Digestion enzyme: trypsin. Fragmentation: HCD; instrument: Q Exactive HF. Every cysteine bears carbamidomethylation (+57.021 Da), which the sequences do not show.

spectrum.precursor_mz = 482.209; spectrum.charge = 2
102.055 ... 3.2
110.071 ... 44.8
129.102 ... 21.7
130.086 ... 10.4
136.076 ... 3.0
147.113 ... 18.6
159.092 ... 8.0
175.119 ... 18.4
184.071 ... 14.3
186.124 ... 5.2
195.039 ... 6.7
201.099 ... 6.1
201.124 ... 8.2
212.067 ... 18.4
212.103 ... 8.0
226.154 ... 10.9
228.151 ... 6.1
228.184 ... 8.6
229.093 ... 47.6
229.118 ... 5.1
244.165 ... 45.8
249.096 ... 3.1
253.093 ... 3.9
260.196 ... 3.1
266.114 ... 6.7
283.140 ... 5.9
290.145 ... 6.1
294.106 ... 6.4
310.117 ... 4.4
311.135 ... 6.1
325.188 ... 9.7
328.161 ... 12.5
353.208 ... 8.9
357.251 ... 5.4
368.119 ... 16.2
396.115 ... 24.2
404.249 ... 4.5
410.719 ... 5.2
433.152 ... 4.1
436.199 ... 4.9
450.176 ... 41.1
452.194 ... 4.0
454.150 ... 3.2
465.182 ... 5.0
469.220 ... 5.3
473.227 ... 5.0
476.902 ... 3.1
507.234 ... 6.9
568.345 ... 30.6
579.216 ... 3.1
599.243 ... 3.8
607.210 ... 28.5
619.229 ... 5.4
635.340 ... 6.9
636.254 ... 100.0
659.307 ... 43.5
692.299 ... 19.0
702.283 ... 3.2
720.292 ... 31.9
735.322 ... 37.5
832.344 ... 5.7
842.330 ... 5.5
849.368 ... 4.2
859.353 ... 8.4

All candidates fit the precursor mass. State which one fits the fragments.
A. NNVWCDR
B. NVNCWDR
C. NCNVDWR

The answer is A. How many b and y ions does each candidate match? 8 for A, 5 for B and 2 for C.

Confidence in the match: near certain, 99%
Fragment assignments: y1 (175.119); y2 (290.145); y3 (450.176); y4 (636.254); y5 (735.322); y6 (849.368); b2 (229.093); b3 (328.161); y3-NH3 (433.152); y4-NH3 (619.229); y4-NH3++ (310.117); y6-NH3 (832.344); b2-NH3 (212.067); b3-NH3 (311.135); a2 (201.099); W immonium (159.092)